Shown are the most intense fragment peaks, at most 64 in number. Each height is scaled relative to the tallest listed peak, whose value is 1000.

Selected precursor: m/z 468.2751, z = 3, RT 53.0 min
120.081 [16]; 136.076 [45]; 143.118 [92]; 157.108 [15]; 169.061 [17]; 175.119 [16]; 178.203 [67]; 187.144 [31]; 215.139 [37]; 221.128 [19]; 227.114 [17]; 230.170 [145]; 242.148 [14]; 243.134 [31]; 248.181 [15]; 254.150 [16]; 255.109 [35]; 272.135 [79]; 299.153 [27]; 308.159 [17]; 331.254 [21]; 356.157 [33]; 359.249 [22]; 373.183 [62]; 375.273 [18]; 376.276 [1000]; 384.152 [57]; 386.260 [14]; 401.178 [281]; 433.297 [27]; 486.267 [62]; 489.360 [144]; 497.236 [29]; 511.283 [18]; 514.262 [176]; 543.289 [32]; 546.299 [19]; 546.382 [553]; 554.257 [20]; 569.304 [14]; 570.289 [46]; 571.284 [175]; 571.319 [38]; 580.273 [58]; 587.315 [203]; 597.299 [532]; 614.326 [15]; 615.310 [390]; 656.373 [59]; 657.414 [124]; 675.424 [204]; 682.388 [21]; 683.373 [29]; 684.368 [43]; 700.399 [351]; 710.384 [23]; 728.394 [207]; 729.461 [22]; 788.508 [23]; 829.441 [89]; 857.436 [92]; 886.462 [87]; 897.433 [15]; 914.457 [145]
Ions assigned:
* 376.276 = y1
* 489.360 = y2
* 546.382 = y3
* 675.424 = y4
* 788.508 = y5
* 272.135 = b2
* 401.178 = b3
* 514.262 = b4
* 615.310 = b5
* 308.159 = b5++
* 728.394 = b6
* 857.436 = b7
* 914.457 = b8
* 359.249 = y1-NH3
* 657.414 = y4-H2O
* 255.109 = b2-NH3
* 384.152 = b3-NH3
* 497.236 = b4-NH3
* 597.299 = b5-H2O
* 299.153 = b5-H2O++
* 710.384 = b6-H2O
* 897.433 = b8-NH3
* 373.183 = a3
* 486.267 = a4
* 587.315 = a5
* 700.399 = a6
* 829.441 = a7
* 886.462 = a8
* 187.144 = LT-CO internal
* 215.139 = LT internal
* 243.134 = EL internal
* 230.170 = intact tag
Proposed peptide: RDELTLEGIK[+229.1629]
Confidence: high
Mods: a TMT 6/10/11-plex tag on K10
Chemical formula: C58[13C]4H108N15[15N]O20
Monoisotopic mass: 1401.8030 Da
Precursor mass error: +0.3 ppm
Share of listed intensity explained: 83%
Bond coverage: 8 of 9
Order not shown by the fragments: R1-D2

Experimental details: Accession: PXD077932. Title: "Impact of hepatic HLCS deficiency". Source organism: Mus musculus. Recorded for this sample: run type: fraction series; material: liver; genotype: Hlcs floxed; time: 24 h fasted; tmt mix: eGFP-injected control and iCre-injected Hlcs liver knockout; fraction: 20. Enzyme used for proteolysis: trypsin. Run on Orbitrap Fusion Lumos, fragmented with HCD.